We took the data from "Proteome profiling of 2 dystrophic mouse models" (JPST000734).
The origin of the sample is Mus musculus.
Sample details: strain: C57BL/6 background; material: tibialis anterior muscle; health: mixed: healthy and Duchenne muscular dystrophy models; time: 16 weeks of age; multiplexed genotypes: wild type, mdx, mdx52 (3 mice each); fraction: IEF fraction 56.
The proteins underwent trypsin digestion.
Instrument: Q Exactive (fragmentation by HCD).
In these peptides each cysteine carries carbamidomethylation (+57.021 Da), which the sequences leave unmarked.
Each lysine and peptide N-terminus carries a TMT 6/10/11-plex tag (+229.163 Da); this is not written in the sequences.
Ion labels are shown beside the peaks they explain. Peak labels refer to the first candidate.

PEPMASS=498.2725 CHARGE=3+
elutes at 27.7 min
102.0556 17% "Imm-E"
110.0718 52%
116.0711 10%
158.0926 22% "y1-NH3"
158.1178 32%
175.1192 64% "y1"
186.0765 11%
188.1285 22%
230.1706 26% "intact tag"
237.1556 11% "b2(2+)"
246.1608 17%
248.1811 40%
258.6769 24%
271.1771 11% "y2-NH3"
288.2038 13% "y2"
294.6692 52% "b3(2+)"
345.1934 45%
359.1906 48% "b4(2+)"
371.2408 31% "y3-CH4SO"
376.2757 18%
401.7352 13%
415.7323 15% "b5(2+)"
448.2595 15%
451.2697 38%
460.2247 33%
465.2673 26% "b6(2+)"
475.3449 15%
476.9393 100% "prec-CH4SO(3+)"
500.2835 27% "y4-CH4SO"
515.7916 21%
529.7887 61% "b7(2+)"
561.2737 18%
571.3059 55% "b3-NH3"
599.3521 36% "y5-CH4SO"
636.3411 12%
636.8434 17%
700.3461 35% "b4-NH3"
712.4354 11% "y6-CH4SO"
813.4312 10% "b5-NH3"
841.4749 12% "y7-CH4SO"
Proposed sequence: SRDEIVEM(+15.99)IR, probability 99%
Chemical formula: C59[13C]4H110N17[15N]O21S
Intensity explained: 60%
Backbone bonds with an ion: 8 of 9
Source protein: Unconventional myosin-XVIIIa (Myo18a, Q9JMH9)
Location: 288-297